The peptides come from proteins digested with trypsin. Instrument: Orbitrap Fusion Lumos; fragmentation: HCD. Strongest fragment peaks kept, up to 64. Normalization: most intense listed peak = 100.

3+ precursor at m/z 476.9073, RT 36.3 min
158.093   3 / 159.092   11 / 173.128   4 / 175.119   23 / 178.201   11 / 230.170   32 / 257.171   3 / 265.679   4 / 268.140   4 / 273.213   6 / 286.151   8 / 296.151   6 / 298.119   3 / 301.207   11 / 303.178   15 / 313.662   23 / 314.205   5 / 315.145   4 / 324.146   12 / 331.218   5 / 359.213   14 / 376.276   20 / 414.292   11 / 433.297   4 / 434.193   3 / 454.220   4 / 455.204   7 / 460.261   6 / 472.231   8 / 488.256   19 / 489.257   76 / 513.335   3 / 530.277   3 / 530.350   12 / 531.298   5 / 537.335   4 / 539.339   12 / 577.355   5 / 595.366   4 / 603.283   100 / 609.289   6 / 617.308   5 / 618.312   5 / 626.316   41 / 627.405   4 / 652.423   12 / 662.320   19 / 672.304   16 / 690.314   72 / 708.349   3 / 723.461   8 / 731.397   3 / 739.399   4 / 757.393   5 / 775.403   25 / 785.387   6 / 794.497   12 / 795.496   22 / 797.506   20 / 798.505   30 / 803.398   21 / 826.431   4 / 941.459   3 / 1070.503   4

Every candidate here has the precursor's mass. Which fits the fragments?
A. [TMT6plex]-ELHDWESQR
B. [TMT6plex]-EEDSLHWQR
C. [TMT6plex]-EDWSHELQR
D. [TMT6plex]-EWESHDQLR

B, [TMT6plex]-EEDSLHWQR. Compare the matched b and y ions: 4 for A, 14 for B, 4 for C and 4 for D.

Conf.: firm
Assigned peaks: 158.093 y1-NH3; 159.092 immonium W; 175.119 y1; 230.170 intact tag; 286.151 y2-NH3; 296.151 internal HW-CO; 303.178 y2; 313.662 y4++; 315.145 internal WQ; 324.146 internal HW; 331.218 a1; 359.213 b1; 460.261 a2; 472.231 y3-NH3; 488.256 b2; 489.257 y3; 603.283 b3; 609.289 y4-NH3; 626.316 y4; 662.320 a4; 672.304 b4-H2O; 690.314 b4; 739.399 y5; 775.403 a5; 785.387 b5-H2O; 803.398 b5; 826.431 y6; 941.459 y7; 1070.503 y8